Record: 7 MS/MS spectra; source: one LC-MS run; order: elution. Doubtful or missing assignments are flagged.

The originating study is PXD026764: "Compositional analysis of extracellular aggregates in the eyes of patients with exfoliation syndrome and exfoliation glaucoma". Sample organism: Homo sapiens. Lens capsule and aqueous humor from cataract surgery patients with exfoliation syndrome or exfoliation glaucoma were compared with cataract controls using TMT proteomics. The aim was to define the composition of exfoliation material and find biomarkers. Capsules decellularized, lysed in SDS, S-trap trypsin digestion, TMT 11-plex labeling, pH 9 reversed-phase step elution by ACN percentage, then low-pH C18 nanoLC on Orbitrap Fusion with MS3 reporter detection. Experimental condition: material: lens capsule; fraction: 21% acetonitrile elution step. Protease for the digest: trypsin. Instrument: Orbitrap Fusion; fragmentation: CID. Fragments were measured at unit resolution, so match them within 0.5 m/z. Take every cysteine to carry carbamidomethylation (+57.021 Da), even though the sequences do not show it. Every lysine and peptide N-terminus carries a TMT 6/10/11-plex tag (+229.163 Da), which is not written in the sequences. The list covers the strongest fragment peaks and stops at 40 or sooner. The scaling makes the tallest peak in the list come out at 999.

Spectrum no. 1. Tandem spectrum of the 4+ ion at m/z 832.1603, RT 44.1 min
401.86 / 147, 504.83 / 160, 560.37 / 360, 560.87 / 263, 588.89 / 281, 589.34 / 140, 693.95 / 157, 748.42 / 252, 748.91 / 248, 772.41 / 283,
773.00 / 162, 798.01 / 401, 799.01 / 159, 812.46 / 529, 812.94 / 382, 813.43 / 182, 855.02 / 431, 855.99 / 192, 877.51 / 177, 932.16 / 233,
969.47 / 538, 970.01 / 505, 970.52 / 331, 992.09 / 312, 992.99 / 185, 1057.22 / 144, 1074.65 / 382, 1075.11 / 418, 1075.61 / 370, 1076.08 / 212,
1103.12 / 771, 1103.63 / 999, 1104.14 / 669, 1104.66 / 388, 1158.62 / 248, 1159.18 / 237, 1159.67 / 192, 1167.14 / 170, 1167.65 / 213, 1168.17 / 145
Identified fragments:
401.86: b2
560.37: b9^2+
588.89: b10^2+
693.95: b12^2+
748.91: y15^2+
798.01: b6 or y8-H2O
812.46: y17^2+
855.02: b7
855.99: b7 13C
877.51: y18^2+
970.01: y20^2+
992.09: b8
992.99: b8 13C
1057.22: y11
1075.11: y22^2+
1103.63: y23^2+
1159.18: b10-H2O
1167.65: y24^2+
Peptide candidates:
1) GDEGPIGHQGPIGQEGAP(ox)GRP(ox)GSPGLP(ox)GMP(ox)GR [0.05]
2) GDEGPIGHQGPIGQEGAP(ox)GRP(ox)GSP(ox)GLP(ox)GMPGR [0.05]
3) GDEGPIGHQGPIGQEGAPGRP(ox)GSP(ox)GLP(ox)GMP(ox)GR [0.05]
4) GDEGPIGHQGPIGQEGAP(ox)GRP(ox)GSP(ox)GLPGMP(ox)GR [0.05]

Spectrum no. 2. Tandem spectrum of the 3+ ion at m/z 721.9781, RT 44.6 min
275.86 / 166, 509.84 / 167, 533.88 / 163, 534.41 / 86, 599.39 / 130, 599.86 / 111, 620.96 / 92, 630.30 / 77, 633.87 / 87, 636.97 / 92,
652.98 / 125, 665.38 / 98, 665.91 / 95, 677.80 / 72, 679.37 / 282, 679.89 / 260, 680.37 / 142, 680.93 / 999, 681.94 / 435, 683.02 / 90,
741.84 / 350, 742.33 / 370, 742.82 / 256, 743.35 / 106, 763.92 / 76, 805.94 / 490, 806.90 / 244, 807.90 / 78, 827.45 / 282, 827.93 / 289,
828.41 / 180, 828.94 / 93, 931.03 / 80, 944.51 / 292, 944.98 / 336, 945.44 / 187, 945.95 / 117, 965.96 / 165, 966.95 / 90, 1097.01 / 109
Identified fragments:
275.86: y2
509.84: y4
533.88: b7^2+
599.39: b8^2+
620.96: y5-NH3
630.30: b14^3+
652.98: a4
679.37: b9^2+
680.93: b4
681.94: b4 13C
742.33: y12^2+
763.92: b11^2+
805.94: y7
806.90: y7 13C
827.93: b12^2+
944.98: b14^2+
965.96: y8
966.95: y8 13C
1097.01: y9
Peptide candidates:
1) AWGHPCEMCPAQPHPC [0.85]

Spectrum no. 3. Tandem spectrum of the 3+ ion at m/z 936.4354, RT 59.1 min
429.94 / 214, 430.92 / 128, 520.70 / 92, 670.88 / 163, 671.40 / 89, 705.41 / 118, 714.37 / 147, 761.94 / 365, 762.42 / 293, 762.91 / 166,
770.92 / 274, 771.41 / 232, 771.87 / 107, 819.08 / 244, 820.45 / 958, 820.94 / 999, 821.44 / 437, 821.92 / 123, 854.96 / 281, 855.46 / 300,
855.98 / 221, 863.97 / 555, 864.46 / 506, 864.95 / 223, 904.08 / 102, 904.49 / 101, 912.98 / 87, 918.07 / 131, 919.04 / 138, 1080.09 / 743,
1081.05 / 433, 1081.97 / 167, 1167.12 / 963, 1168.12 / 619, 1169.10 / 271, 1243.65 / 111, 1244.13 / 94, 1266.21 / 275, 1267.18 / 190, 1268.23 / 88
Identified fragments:
670.88: b12^2+
714.37: b13^2+
770.92: b14^2+
820.94: b15^2+
854.96: y16^2+
863.97: b16^2+
912.98: b17^2+ or b7
1080.09: y9
1081.05: y9 13C
1167.12: y10
1168.12: y10 13C
1243.65: b23^2+
1266.21: y11
1267.18: y11 13C
Peptide candidates:
1) MHTAAGDEGGGQSLVSPGSCLEDFR [0.90]

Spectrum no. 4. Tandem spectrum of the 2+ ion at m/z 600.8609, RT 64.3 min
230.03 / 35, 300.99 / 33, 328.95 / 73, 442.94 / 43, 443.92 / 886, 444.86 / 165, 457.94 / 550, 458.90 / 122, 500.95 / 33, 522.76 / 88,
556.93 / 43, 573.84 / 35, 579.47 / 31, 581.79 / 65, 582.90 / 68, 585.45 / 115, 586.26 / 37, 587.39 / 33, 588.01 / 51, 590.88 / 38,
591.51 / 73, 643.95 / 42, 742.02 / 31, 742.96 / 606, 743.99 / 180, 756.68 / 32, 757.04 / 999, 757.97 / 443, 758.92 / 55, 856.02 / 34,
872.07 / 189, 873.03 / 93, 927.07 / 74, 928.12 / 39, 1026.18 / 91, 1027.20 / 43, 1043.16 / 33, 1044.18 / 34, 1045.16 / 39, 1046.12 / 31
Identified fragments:
300.99: a1
328.95: b1
443.92: b2
444.86: b2 13C
457.94: y4
458.90: y4 13C
556.93: b3
591.51: p-H2O^2+
643.95: y6
742.96: b5
743.99: b5 13C
757.04: y7
757.97: y7 13C
856.02: b6
872.07: y8
873.03: y8 13C
927.07: b7
928.12: b7 13C
1026.18: b8
1027.20: b8 13C
Peptide candidates:
1) VN(deam)IADLAVR [0.95]

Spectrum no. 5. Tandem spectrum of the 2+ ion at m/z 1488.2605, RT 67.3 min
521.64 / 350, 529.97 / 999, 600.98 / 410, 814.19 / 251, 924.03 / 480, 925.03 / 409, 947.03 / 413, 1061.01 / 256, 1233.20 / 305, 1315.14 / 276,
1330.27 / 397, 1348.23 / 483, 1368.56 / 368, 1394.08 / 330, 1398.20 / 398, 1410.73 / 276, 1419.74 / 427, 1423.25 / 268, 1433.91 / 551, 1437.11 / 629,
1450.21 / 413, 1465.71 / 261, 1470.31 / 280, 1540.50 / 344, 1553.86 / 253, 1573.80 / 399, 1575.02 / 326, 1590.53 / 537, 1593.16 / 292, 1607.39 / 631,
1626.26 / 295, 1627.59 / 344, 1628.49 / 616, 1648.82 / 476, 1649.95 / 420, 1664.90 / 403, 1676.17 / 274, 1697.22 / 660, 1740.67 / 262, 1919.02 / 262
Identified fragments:
529.97: y3
600.98: y4
814.19: y6
947.03: b6
1233.20: b9
1330.27: b10-NH3
1368.56: y11
1540.50: y13
1627.59: y14
Peptide candidates:
1) EEMSQLTGQNSGDVNVEINVAPGK isolated at M+1 [0.35]

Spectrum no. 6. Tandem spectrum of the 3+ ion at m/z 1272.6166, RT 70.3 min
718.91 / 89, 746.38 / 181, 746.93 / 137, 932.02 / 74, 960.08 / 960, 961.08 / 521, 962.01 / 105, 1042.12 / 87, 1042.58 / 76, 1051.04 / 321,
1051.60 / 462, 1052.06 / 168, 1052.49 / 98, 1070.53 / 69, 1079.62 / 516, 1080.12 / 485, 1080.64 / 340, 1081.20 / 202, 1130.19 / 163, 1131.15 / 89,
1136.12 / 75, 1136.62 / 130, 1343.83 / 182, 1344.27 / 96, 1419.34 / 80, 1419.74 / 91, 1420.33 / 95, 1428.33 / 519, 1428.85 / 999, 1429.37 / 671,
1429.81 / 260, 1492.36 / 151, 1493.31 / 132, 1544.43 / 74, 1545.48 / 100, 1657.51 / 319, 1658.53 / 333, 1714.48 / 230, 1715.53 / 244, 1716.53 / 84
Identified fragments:
718.91: b5
746.93: y11^2+
932.02: a8
960.08: b8
961.08: b8 13C
1051.60: y18^2+
1070.53: y19-H2O^2+
1079.62: y19^2+
1130.19: b10
1131.15: b10 13C
1136.62: y20^2+
1343.83: y24^2+
1419.34: y26-H2O^2+
1428.85: y26^2+
1492.36: y11
1493.31: y11 13C
1544.43: b14
1657.51: b15
1658.53: b15 13C
1714.48: b16
1715.53: b16 13C
Peptide candidates:
1) GFP(ox)GDAGLP(ox)GPP(ox)GFLGPP(ox)GP(ox)AGTP(ox)GQIDCDTDVK [0.15]
2) GFP(ox)GDAGLP(ox)GPP(ox)GFLGP(ox)P(ox)GPAGTP(ox)GQIDCDTDVK [0.15]

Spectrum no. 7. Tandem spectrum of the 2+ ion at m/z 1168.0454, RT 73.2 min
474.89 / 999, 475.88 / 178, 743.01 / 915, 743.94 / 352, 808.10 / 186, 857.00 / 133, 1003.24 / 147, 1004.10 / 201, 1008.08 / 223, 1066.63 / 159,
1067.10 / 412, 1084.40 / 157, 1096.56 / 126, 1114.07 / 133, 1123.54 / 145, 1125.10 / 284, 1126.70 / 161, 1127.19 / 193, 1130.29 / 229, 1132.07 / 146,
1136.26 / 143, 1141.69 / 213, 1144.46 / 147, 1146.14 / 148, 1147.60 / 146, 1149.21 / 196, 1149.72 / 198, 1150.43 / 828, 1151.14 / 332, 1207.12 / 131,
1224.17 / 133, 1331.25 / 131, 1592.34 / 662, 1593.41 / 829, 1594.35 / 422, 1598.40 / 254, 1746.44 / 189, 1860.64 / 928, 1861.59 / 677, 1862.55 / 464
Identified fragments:
474.89: y4
475.88: y4 13C
743.01: b5
743.94: b5 13C
808.10: y7
857.00: b7
1004.10: b8
1067.10: y9
1149.21: b9-H2O
1151.14: y10-NH3
1331.25: y11
1592.34: y14
1598.40: b13
1860.64: b15
1861.59: b15 13C
Peptide candidates:
1) VAVEDGGFYTCVAFN(deam)GQDR [0.50]